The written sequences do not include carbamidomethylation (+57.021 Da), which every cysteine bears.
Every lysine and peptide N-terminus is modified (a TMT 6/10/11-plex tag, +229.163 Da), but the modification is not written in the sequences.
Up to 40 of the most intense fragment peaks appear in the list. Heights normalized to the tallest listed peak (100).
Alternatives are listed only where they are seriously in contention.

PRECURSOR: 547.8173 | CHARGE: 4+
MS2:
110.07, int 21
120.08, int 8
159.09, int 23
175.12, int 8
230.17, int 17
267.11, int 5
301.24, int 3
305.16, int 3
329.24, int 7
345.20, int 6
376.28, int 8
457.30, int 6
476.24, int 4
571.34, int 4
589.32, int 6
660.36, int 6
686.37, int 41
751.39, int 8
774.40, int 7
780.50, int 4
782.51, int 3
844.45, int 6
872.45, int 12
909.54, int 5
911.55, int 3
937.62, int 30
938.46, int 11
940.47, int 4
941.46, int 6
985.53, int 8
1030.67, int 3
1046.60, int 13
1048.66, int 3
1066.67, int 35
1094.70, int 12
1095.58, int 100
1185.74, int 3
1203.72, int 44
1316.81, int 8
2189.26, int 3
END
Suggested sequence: VQNDWLHEGFKK, almost certain, 99%
Mods: only the fixed ones; Chemical formula: C93[13C]12H161N22[15N]3O25; Calculated monoisotopic mass: 2187.2409 Da; Mass error: -0.4 ppm; Explained intensity: 57%; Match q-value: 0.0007; Source protein: Guanylate-binding protein 6 (GBP6, Q6ZN66); Position in protein: 555-566; Observed mass: 2187.240 Da; Order not fixed by the main ion series: G9-K11
Assigned peaks:
110.07 immonium H
120.08 immonium F
159.09 immonium W
230.17 whole tag
267.11 internal-HE
301.24 a1
329.24 b1
376.28 y1
457.30 b2
571.34 b3
686.37 b4
844.45 a5
872.45 b5
937.62 y4
985.53 b6
1048.66 y5-H2O
1066.67 y5
1203.72 y6
1316.81 y7

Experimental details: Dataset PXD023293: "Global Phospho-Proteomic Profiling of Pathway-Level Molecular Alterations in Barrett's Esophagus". Material from Homo sapiens was analysed. Recorded for this sample: material: esophageal biopsy; multiplexed: Barrett's esophagus, paired adjacent normal and non-Barrett's control biopsies. Peptides were generated by digestion with trypsin. Acquisition instrument: Q Exactive HF-X. The software merged each recognised isotope cluster into one peak at charge 1.